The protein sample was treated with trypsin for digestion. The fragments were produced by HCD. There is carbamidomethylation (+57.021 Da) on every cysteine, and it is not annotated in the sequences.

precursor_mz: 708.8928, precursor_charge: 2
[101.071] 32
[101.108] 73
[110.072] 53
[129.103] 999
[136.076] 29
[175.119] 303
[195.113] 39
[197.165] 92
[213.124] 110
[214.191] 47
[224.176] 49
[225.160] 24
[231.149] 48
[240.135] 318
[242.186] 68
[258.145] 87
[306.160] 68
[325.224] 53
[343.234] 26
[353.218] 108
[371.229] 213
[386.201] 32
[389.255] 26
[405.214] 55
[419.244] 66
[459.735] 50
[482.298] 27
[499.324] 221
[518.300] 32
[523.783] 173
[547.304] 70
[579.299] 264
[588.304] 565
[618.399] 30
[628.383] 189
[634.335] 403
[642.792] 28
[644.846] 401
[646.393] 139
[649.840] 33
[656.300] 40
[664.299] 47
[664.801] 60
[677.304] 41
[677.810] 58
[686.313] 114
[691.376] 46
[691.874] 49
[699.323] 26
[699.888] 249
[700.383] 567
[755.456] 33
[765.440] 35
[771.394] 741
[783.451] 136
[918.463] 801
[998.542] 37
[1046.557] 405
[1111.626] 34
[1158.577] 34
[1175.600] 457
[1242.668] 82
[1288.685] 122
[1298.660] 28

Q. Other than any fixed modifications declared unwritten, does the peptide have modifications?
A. No, none to report.

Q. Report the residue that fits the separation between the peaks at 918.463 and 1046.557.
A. gap=128.094; residue=lysine (K); residue mass=128.095

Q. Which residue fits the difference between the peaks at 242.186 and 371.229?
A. The spacing comes out at 129.043. That corresponds to glutamate (E), residue mass 129.043.

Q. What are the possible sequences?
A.
  KIEKFHSQLMR [0.99]

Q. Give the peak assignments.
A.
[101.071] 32 immonium Q
[101.108] 73 a1
[110.072] 53 immonium H
[129.103] 999 ?
[136.076] 29 ?
[175.119] 303 y1
[195.113] 39 ?
[197.165] 92 ?
[213.124] 110 ?
[214.191] 47 a2
[224.176] 49 b2-18
[225.160] 24 b2-17
[231.149] 48 ?
[240.135] 318 int EK-18
[242.186] 68 b2
[258.145] 87 int EK
[306.160] 68 y2
[325.224] 53 ?
[343.234] 26 a3
[353.218] 108 b3-18
[371.229] 213 b3
[386.201] 32 y6^2
[389.255] 26 ?
[405.214] 55 int EKF
[419.244] 66 y3
[459.735] 50 y7^2
[482.298] 27 b4-17
[499.324] 221 b4
[518.300] 32 int IEKF
[523.783] 173 y8^2
[547.304] 70 y4
[579.299] 264 y9-18^2
[588.304] 565 y9^2
[618.399] 30 a5
[628.383] 189 b5-18
[634.335] 403 y5
[642.792] 28 ?
[644.846] 401 y10^2
[646.393] 139 b5
[649.840] 33 ?
[656.300] 40 ?
[664.299] 47 ?
[664.801] 60 ?
[677.304] 41 ?
[677.810] 58 ?
[686.313] 114 ?
[691.376] 46 ?
[691.874] 49 ?
[699.323] 26 ?
[699.888] 249 precursor-18^2
[700.383] 567 precursor-17^2
[755.456] 33 a6
[765.440] 35 b6-18
[771.394] 741 y6
[783.451] 136 b6
[918.463] 801 y7
[998.542] 37 b8
[1046.557] 405 y8
[1111.626] 34 b9
[1158.577] 34 y9-17
[1175.600] 457 y9
[1242.668] 82 b10
[1288.685] 122 y10
[1298.660] 28 ?